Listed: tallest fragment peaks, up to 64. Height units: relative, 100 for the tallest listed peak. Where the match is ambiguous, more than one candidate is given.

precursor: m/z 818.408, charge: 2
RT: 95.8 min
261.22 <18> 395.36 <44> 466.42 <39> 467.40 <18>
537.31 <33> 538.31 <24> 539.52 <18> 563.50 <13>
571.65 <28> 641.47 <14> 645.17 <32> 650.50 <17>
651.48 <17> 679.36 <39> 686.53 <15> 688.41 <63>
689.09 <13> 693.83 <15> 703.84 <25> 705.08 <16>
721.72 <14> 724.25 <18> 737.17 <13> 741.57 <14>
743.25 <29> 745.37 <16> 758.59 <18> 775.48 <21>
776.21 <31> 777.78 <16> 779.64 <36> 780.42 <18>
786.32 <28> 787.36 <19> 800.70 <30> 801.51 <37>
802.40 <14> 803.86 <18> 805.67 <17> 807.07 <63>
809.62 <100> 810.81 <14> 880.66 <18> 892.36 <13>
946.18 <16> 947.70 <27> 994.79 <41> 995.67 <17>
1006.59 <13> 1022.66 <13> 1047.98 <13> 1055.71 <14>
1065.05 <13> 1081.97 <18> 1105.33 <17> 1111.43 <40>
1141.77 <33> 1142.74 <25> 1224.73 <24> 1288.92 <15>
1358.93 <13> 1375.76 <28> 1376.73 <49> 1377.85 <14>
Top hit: FLSFM(+15.99)NTELAAFTK, probability 99%
Elemental formula: C76H114N16O22S
Calculated monoisotopic mass: 1634.8014 Da
Cleavages seen: 10 of 13
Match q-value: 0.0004
Protein match: Protein S100-A11 (S100A11, P31949)
Organism: Homo sapiens
Peptide ends: one end was not made by the enzyme
Assignments:
  395.36 y3
  466.42 y4
  537.31 y5
  650.50 y6
  779.64 y7
  880.66 y8
  994.79 y9
  1141.77 y10
  571.65 y10++
  1288.92 y11
  645.17 y11++
  1375.76 y12
  688.41 y12++
  261.22 b2
  1224.73 b11-NH3
  809.62 prec-H2O++
  995.67 y9 isotope
  1142.74 y10 isotope

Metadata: Organism: Homo sapiens. The proteins had been digested by trypsin. Spectra were recorded on LTQ Orbitrap Velos using CID fragmentation. The fragment scans are low resolution (about ±0.5 m/z).